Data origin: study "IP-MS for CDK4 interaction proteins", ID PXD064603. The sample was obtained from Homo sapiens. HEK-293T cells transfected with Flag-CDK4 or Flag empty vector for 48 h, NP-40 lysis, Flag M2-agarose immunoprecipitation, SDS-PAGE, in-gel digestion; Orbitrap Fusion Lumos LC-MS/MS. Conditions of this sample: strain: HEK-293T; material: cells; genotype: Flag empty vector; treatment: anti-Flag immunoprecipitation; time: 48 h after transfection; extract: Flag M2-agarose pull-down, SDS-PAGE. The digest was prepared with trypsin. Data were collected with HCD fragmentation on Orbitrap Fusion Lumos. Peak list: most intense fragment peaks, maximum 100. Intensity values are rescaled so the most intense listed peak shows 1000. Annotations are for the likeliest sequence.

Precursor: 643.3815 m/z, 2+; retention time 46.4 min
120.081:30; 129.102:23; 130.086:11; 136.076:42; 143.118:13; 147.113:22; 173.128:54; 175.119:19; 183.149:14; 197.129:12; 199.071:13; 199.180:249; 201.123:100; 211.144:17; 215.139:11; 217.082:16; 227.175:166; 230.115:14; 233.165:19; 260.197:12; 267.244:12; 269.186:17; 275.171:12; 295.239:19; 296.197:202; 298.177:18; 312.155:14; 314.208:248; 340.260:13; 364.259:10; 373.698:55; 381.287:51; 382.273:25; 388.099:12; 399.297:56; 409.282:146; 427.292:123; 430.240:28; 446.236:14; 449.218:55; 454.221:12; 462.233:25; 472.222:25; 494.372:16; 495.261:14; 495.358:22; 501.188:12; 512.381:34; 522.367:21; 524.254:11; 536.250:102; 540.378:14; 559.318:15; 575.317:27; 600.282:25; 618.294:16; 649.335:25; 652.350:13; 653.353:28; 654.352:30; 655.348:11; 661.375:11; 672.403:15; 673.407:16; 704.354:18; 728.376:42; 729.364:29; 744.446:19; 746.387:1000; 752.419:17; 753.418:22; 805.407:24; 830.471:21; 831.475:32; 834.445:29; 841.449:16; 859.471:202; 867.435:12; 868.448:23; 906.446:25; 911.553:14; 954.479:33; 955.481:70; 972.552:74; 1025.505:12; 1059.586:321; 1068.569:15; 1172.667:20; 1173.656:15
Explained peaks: 129.102 = y1-H2O | 130.086 = y1-NH3 | 147.113 = y1 | 173.128 = internal-LS-CO | 183.149 = internal-LP-CO | 199.180 = a2 | 201.123 = internal-LS | 211.144 = internal-LP | 227.175 = b2 | 275.171 = y2 | 296.197 = b3-H2O | 298.177 = internal-PLS | 314.208 = b3 | 373.698 = y6 2+ | 399.297 = a4 | 409.282 = b4-H2O | 427.292 = b4 | 430.240 = y7 2+ | 449.218 = y3 | 472.222 = internal-PLSC(+71.04) | 512.381 = a5 | 522.367 = b5-H2O | 536.250 = y4 | 540.378 = b5 | 600.282 = internal-PLSC(+71.04)Q | 649.335 = y5 | 728.376 = y6-H2O | 729.364 = y6-NH3 | 746.387 = y6 | 859.471 = y7 | 972.552 = y8 | 1059.586 = y9 | 1172.667 = y10
Likeliest peptide: LLSLLPLSC(+71.04)QK
Posterior probability: 0.90
Alternatives: -
Modified residues: propionamide on C9
Monoisotopic mass: 1284.7475 Da
Precursor error: +0.7 ppm
Explained intensity: 76%
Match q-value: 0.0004
Protein: Sodium-dependent multivitamin transporter (SLC5A6, Q9Y289)
Protein positions: 569-579
Taxon: Homo sapiens
Measured neutral mass: 1284.748 Da
Residues the ladder does not order: none